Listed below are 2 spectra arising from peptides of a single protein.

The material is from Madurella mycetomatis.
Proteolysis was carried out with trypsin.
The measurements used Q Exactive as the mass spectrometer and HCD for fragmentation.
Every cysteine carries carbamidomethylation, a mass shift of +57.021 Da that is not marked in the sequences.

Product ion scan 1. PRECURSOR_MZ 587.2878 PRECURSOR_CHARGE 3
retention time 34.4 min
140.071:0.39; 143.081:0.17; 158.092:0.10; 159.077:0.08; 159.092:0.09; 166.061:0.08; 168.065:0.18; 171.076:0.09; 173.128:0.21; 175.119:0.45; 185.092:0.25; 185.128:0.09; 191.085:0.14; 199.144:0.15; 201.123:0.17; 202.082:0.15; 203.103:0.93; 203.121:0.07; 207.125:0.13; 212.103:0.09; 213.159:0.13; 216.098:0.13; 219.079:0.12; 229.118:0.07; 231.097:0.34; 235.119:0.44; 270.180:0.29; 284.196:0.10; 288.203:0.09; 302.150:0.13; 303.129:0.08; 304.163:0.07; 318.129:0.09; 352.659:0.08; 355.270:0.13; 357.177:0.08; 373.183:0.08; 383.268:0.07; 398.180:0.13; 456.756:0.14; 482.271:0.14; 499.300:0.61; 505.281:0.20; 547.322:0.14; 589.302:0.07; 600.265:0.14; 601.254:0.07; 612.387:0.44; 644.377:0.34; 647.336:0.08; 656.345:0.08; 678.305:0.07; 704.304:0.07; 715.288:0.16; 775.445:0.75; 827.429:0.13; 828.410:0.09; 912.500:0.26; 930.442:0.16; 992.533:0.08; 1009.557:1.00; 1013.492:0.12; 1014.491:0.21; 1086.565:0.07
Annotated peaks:
y1-NH3+	158.092
y1+	175.119
int SM-CO	191.085
int SN	202.082
a2+	203.103
int PH-CO	207.125
int PN	212.103
int NT	216.098
int SM	219.079
b2+	231.097
int PH	235.119
y2+	288.203
int SNT	303.129
b3+	318.129
int PHY	398.180
y7++	456.756
y4-NH3+	482.271
y4+	499.300
y8++	505.281
y5+	612.387
y11-H2O++	647.336
y11++	656.345
y6+	775.445
y7+	912.500
y8-NH3+	992.533
y8+	1009.557
Best match: TESMSNTPHYLPNLR
Confidence in the match: 0.99

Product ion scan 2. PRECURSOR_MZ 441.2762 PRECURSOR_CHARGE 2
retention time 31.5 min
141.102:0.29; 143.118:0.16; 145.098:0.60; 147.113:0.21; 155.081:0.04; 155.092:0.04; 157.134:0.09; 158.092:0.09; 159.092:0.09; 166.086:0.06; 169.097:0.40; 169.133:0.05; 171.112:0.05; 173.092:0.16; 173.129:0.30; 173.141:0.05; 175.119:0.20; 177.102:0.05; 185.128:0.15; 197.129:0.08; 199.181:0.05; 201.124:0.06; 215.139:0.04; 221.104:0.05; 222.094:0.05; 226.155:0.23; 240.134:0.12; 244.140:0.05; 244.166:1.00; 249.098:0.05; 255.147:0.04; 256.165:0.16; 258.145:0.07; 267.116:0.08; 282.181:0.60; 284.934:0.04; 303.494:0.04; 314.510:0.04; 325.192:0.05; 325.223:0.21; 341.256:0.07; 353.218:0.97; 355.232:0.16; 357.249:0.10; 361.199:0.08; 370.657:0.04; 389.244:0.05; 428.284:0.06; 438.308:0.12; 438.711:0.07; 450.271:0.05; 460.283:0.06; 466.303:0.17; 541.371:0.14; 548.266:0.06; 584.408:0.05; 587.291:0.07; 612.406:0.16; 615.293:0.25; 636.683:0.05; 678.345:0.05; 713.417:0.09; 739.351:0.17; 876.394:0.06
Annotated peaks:
a2+	145.098
y1+	147.113
b2-H2O+	155.081
b2+	173.092
y2-H2O+	226.155
int APA	240.134
y2+	244.166
int ALA	256.165
int PAL	282.181
int APAL	353.218
y7++	355.232
y3+	357.249
y4+	428.284
int PALAI	466.303
y5+	541.371
y6+	612.406
Best match: TAPALAIPK
Confidence in the match: 0.99

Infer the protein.
acetyl-CoA C-acetyltransferase (MMYC01_206671, A0A175VQU5).

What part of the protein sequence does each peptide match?
TESMSNTPHYLPNLR (119-133), TAPALAIPK (296-304).

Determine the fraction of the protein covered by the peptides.
24/399 residues (6%).